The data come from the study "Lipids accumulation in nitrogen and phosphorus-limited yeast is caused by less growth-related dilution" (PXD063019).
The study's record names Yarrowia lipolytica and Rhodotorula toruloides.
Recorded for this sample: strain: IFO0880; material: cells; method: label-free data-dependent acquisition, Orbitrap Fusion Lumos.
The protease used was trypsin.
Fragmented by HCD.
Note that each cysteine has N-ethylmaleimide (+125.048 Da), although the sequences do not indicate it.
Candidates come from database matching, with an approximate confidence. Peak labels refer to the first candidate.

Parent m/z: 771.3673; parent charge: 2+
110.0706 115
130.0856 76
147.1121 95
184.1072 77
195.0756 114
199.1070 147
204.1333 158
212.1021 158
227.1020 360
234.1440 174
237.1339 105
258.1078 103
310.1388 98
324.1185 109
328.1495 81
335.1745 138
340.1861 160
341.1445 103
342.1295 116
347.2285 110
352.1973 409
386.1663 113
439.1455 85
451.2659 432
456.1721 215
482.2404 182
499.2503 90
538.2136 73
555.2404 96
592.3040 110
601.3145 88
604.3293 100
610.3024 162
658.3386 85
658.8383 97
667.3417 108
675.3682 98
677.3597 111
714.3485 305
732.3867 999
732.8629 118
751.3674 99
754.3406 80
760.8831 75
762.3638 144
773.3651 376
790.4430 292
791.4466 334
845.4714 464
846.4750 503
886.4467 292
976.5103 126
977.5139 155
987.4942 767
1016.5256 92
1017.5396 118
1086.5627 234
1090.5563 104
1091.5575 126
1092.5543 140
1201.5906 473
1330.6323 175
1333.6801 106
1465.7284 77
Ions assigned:
- y1, 147.1121
- y2, 204.1333
- y3, 335.1745
- y4, 482.2404
- y5, 610.3024
- y6, 773.3651
- y7, 886.4467
- y8, 987.4942
- y9, 1086.5627
- y10, 1201.5906
- y11, 1330.6323
- y12 2+, 714.3485
- b2, 212.1021
- b3, 341.1445
- b4, 456.1721
- b5, 555.2404
- y1-NH3, 130.0856
- b2-NH3, 195.0756
- b3-NH3, 324.1185
- b4-NH3, 439.1455
- b5-NH3, 538.2136
- b7-H2O, 751.3674
- a2, 184.1072
- parent-H2O 2+, 762.3638
- internal PE-CO, 199.1070
- internal PE, 227.1020
- internal PED, 342.1295
Best candidate: NPEDVTLYQFMGK
Assignment confidence: high, 99%
Not ruled out: nothing close
PTMs: none
Formula: C69H104N16O22S
Share of listed intensity explained: 44%
Bonds covered: 12 of 12
Measured neutral mass: 1540.720 Da
Order taken from the database: none